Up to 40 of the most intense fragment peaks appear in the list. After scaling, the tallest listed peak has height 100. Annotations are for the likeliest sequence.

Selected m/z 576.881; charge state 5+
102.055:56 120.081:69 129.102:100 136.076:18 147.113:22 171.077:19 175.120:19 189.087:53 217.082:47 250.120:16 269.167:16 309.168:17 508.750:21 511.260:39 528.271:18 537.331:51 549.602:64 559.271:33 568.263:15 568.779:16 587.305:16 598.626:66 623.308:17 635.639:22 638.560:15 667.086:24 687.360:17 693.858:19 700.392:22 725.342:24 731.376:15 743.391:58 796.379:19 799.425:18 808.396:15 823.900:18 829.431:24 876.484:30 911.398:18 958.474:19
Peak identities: {"120.081": "imm F", "598.626": "y16(3+)", "549.602": "y15(3+)", "102.055": "imm E", "189.087": "a2", "537.331": "y4", "217.082": "b2", "511.260": "y14(3+)", "559.271": "y10(2+)", "829.431": "b7", "700.392": "b6", "508.750": "y9(2+)", "175.120": "y1", "958.474": "b8", "823.900": "y15(2+)", "623.308": "y11(2+)", "687.360": "y12(2+)", "269.167": "y4(2+)", "587.305": "b5"}
Suggested sequence: SEIKELEEEFDASKQTGSSTM[+15.9949]PHKR (prob. 99%)
Formula: C120H194N34O46S
Theoretical neutral mass: 2879.3607 Da
Share of listed intensity explained: 56%
Bonds covered: 14 of 24
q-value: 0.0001
Source protein: Adenylosuccinate lyase (purB, Q6LYM0)
Residues: 258-282
Residues the ladder does not order: S1-E2, I3-E5, A12-S13, G17-M21, P22-K24

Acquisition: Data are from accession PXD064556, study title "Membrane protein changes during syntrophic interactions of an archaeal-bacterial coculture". The study covers Nitratidesulfovibrio vulgaris str. Hildenborough and Methanococcus maripaludis S2. Recorded for this sample: treatment: monoculture; material: whole cells; medium: CCMA medium, anaerobic, 37 °C; time: stationary phase. Cleaved with trypsin. The mass spectrometer used was Orbitrap Exploris 480, with HCD as the fragmentation method.